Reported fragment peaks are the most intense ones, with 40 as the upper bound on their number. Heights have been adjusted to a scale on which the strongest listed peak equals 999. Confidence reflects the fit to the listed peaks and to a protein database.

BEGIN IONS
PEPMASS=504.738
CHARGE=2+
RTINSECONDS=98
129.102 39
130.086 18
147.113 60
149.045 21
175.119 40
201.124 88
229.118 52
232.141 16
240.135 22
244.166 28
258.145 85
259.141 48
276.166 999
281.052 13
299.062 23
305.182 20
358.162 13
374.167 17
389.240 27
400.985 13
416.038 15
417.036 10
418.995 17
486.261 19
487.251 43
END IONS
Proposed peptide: KEMTNEEK (0.90)
Modifications: none
Calculated mass: 1007.4594 Da
Bond coverage: 2 of 7
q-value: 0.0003
From protein: DNA topoisomerase 1 (TOP1, P11387)
What each peak is: y1 (147.11), b2 (258.15), y1-H2O (129.10), y1-NH3 (130.09), b2-H2O (240.14), b6-H2O++ (358.16)

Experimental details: Sample: Homo sapiens. Proteolysis: trypsin. MS/MS on Orbitrap Fusion Lumos, fragmentation by HCD.